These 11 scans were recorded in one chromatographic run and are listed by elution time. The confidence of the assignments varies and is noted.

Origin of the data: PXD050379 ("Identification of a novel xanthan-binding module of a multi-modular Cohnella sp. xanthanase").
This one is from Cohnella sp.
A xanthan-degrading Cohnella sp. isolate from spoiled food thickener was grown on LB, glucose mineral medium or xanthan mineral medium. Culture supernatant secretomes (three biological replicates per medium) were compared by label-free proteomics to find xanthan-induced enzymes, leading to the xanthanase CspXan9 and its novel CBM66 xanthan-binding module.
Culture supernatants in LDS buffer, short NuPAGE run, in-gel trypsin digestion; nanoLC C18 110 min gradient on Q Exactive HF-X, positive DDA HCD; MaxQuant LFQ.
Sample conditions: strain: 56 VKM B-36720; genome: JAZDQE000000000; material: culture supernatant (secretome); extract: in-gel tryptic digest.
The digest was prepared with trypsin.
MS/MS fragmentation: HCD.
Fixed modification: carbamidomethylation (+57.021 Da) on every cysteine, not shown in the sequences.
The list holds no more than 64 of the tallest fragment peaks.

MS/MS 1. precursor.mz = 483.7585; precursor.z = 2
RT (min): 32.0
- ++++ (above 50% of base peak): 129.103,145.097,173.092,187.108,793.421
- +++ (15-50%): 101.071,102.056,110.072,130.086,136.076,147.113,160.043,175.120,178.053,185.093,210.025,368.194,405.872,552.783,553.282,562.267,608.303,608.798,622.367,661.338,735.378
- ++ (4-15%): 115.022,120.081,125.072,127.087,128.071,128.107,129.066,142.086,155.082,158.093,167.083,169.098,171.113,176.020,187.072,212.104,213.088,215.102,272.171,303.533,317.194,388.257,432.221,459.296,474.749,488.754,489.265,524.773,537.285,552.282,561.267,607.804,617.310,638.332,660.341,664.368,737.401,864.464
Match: TAGNYAAGLK as its M+1 isotope
ID confidence: near certain, 99%
Runners-up: -
Annotated peaks:
mz,ion
147.113,y1+ +K
388.257,y4+ +AGL
459.296,y5+ +A
622.367,y6+ +Y
793.421,y8+ +GN
864.464,y9+ +A
173.092,b2+ +TA
129.103,y1-H2O+
130.086,y1-NH3+
155.082,b2-H2O+
212.104,b3-H2O+
145.097,a2+
474.749,p-NH3++
136.076,imm Y

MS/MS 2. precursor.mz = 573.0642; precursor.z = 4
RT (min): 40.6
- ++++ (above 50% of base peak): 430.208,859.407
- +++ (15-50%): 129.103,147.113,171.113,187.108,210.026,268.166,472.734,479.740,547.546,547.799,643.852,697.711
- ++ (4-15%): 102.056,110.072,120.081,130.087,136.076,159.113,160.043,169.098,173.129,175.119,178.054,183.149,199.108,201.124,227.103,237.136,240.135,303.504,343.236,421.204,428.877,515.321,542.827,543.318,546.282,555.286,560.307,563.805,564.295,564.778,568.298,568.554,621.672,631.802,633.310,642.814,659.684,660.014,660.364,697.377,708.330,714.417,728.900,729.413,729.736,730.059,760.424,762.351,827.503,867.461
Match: TPIDKGGYGLSDEKIAQTAPVK as its M+1 isotope
ID confidence: near certain, 99%
Runners-up: -
Annotated peaks:
mz,ion
147.113,y1+ +K
343.236,y3+ +PV
515.321,y5+ +TA
714.417,y7+ +AQ
827.503,y8+ +I
542.827,y10++ +EK
643.852,y12++ +SD
728.900,y14++ +GL
867.461,y17++ +GGY
659.684,y19+++ +DK
697.377,y20+++ +I
729.736,y21+++ +P
547.546,y21++++
199.108,b2+ +TP
129.103,y1-H2O+
130.087,y1-NH3+
171.113,a2+
568.554,p-NH3++++
268.166,APV internal
102.056,imm E
136.076,imm Y
547.799,y21++++ M+1
660.014,y19+++ M+1
697.711,y20+++ M+1

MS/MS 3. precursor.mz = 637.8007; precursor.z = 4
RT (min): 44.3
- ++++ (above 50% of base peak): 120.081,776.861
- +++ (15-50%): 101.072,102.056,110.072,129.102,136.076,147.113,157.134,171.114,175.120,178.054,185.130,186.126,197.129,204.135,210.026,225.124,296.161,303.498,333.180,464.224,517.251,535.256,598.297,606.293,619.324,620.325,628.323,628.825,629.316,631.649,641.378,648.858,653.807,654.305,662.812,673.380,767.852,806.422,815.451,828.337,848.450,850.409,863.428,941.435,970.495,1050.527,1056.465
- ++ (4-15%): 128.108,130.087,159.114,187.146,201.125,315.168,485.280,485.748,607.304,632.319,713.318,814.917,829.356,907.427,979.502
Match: EASDSRHHIAGYLDFNQAAMEGK as its M+1 isotope
ID confidence: near certain, 98%
Runners-up: -
Annotated peaks:
mz,ion
147.113,y1+ +K
204.135,y2+ +G
333.180,y3+ +E
464.224,y4+ +M
535.256,y5+ +A
606.293,y6+ +A
517.251,b9++
662.812,b12++ +AGY
776.861,b14++ +LD
850.409,b15++ +F
907.427,b16++ +N
129.102,y1-H2O+
130.087,y1-NH3+
186.126,y2-H2O+
315.168,y3-H2O+
713.318,y13-H2O++
653.807,b12-H2O++
654.305,b12-NH3++
767.852,b14-H2O++
102.056,a1+
101.072,imm Q
110.072,imm H
120.081,imm F
136.076,imm Y

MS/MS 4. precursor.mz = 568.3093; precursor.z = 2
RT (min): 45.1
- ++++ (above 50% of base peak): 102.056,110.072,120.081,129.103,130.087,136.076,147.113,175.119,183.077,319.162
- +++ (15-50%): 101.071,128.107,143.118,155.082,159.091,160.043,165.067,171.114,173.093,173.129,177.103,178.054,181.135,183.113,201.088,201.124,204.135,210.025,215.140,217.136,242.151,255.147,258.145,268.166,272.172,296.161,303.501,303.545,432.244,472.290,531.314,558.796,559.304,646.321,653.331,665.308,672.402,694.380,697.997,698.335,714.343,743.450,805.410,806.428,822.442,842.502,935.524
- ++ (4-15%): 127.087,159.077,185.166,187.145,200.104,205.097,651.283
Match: [Acetyl]-ASIQYVIDGK
ID confidence: likely, 80%
Runners-up: other [long shot, 20%]
Annotated peaks:
mz,ion
147.113,y1+ +K
204.135,y2+ +G
319.162,y3+ +D
432.244,y4+ +I
531.314,y5+ +V
694.380,y6+ +Y
822.442,y7+ +Q
935.524,y8+ +I
201.088,b2+ +[Acetyl]-AS
129.103,y1-H2O+
130.087,y1-NH3+
805.410,y7-NH3+
183.077,b2-H2O+
296.161,b3-H2O+
173.093,a2+
559.304,p-H2O++
101.071,imm Q
136.076,imm Y

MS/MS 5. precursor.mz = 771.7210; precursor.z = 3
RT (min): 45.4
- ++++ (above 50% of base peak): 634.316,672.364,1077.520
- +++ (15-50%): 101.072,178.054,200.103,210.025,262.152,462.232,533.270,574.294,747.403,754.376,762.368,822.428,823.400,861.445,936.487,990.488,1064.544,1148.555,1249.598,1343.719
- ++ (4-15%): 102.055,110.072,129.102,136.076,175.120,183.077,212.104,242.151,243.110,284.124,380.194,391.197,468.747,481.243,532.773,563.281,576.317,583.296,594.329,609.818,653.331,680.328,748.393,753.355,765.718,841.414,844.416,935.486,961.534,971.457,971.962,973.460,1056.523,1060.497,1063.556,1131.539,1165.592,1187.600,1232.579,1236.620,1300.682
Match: LEHTINN[Deamidated]LQTASENLTAAESR
ID confidence: toss-up, 55%
Runners-up: LEHTIN[Deamidated]NLQTASENLTAAESR [toss-up, 40%]
Annotated peaks, assuming the first:
mz,ion
175.120,y1+ +R
262.152,y2+ +S
391.197,y3+ +E
462.232,y4+ +A
533.270,y5+ +A
634.316,y6+ +T
747.403,y7+ +L
861.445,y8+ +N
990.488,y9+ +E
1077.520,y10+ +S
1148.555,y11+ +A
1249.598,y12+ +T
380.194,b3+ +LEH
481.243,b4+ +T
594.329,b5+ +I
823.400,b7+ +NN[Deamidated]
936.487,b8+ +L
468.747,b8++
1064.544,b9+ +Q
532.773,b9++
1165.592,b10+ +T
583.296,b10++
1236.620,b11+ +A
844.416,y8-NH3+
973.460,y9-NH3+
1060.497,y10-NH3+
1131.539,y11-NH3+
1232.579,y12-NH3+
680.328,y13-H2O++
576.317,b5-H2O+
574.294,b10-H2O++
609.818,b11-H2O++
653.331,b12-H2O++
765.718,p-H2O+++
242.151,LQ internal
101.072,imm Q
102.055,imm E
110.072,imm H

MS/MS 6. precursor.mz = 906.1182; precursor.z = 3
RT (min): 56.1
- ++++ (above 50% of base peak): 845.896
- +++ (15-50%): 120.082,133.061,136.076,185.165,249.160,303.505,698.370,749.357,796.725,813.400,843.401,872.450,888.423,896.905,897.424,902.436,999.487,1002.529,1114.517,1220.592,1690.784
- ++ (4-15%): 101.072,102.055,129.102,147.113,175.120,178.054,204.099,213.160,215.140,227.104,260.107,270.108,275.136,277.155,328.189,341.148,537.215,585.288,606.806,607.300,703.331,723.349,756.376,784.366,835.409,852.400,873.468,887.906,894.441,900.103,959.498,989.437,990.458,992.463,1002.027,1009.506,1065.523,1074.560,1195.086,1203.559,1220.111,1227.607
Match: IVDPGDTTLLPGSFVDVHEYEAANR as its M+1 isotope
ID confidence: very likely, 90%
Runners-up: -
Annotated peaks:
mz,ion
175.120,y1+ +R
723.349,y6+
852.400,y7+ +E
989.437,y8+ +H
1203.559,y10+ +DV
1690.784,y15+
845.896,y15++
902.436,y16++ +L
1009.506,y18++ +TL
796.725,y22+++
213.160,b2+ +IV
328.189,b3+ +D
185.165,a2+
900.103,p-NH3+++
270.108,DPG internal
585.288,PGDTTL internal
102.055,imm E
120.082,imm F
136.076,imm Y

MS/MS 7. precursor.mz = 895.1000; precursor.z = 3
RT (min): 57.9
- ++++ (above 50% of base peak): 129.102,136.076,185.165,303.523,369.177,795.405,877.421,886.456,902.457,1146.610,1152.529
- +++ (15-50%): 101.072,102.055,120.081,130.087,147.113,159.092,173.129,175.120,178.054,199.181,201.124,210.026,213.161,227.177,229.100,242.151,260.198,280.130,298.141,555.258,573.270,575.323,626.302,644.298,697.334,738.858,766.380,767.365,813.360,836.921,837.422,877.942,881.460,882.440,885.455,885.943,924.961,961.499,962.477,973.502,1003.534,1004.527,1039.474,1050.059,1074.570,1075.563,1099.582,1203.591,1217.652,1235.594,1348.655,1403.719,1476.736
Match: EHVEGFNPELPMVTEAGGEILEER as its M+1 isotope
ID confidence: very likely, 90%
Runners-up: -
Annotated peaks:
mz,ion
175.120,y1+ +R
902.457,y8+
973.502,y9+ +A
1203.591,y11+ +TE
813.360,b7+
1152.529,b10+ +PEL
877.942,y16-H2O++
102.055,a1+
120.081,imm F

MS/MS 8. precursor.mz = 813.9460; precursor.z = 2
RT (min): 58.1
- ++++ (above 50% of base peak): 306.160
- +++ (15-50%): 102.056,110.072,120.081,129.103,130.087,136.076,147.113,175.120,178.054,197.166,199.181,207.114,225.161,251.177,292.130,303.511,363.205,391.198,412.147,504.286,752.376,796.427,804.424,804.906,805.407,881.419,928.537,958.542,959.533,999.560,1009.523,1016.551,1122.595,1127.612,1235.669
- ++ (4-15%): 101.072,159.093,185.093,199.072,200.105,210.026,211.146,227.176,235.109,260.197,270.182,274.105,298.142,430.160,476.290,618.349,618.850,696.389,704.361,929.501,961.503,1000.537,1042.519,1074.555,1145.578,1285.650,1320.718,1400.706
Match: AYGVLIKEFALDMR as its M+1 isotope
ID confidence: near certain, 99%
Runners-up: -
Annotated peaks:
mz,ion
175.120,y1+ +R
306.160,y2+ +M
752.376,y6+
881.419,y7+ +E
1009.523,y8+ +K
1122.595,y9+ +I
1235.669,y10+ +L
618.349,y10++
696.389,y12++ +GV
235.109,b2+ +AY
292.130,b3+ +G
391.198,b4+ +V
504.286,b5+ +L
1320.718,b12+
207.114,a2+
363.205,a4+
476.290,a5+
804.424,p-H2O++
199.181,LI-CO internal
227.176,LI internal
270.182,GVL internal
102.056,imm E
120.081,imm F
136.076,imm Y
618.850,y10++ M+1

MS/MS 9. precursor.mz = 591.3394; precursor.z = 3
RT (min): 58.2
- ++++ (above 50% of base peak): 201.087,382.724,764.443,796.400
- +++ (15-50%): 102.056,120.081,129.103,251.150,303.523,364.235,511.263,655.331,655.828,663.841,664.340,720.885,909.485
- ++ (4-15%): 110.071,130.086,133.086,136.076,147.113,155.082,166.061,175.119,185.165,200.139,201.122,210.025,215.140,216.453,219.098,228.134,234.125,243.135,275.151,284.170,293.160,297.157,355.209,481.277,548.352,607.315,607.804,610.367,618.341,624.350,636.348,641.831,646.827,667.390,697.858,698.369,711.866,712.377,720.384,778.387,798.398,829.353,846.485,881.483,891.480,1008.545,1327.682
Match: [Acetyl]-HIFAIGDIVPGAALAHK
ID confidence: toss-up, 60%
Runners-up: other [toss-up, 40%]
Annotated peaks:
mz,ion
147.113,y1+ +K
284.170,y2+ +H
355.209,y3+ +A
610.367,y6+ +AAL
667.390,y7+ +G
764.443,y8+ +P
382.724,y8++
293.160,b2+ +[Acetyl]-HI
511.263,b4+ +FA
624.350,b5+ +I
796.400,b7+ +GD
909.485,b8+ +I
1008.545,b9+ +V
129.103,y1-H2O+
130.086,y1-NH3+
846.485,y9-NH3+
275.151,b2-H2O+
778.387,b7-H2O+
891.480,b8-H2O+
881.483,a8+
155.082,PG internal
297.157,PGAA internal
481.277,PGAALA internal
110.071,imm H
120.081,imm F

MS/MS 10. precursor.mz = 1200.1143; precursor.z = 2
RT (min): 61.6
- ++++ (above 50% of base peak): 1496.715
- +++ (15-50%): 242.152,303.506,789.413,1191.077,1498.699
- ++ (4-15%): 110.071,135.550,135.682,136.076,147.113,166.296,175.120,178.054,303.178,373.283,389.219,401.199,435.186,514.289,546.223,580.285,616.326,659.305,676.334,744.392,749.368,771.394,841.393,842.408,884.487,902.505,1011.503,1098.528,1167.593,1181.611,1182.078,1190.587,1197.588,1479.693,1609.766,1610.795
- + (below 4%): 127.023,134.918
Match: IQFTADLLPSDVSGINFYNQR as its M+1 isotope
ID confidence: near certain, 99%
Runners-up: -
Annotated peaks:
mz,ion
175.120,y1+ +R
303.178,y2+ +Q
580.285,y4+ +YN
841.393,y6+ +NF
1011.503,y8+ +GI
1098.528,y9+ +S
1197.588,y10+ +V
1496.715,y13+ +PSD
242.152,b2+ +IQ
389.219,b3+ +F
676.334,b6+ +TAD
789.413,b7+ +L
902.505,b8+ +L
1479.693,y13-NH3+
659.305,b6-NH3+
771.394,b7-H2O+
884.487,b8-H2O+
1190.587,p-H2O++
1191.077,p-NH3++
435.186,FTAD internal
136.076,imm Y

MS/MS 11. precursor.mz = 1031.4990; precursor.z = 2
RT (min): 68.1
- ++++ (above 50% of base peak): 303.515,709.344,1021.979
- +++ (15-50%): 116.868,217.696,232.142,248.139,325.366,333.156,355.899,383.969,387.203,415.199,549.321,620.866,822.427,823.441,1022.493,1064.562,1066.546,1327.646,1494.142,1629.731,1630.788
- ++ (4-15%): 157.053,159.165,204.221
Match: QFGVSDSEFELICGFLGR as its M+1 isotope
ID confidence: very likely, 90%
Runners-up: -
Annotated peaks:
mz,ion
232.142,y2+ +GR
549.321,y5+ +GFL
709.344,y6+ +C
822.427,y7+ +I
1064.562,y9+ +EL
1629.731,y14+
333.156,b3+ +QFG
415.199,b4-NH3+
248.139,a2+
1021.979,p-H2O++
1022.493,p-NH3++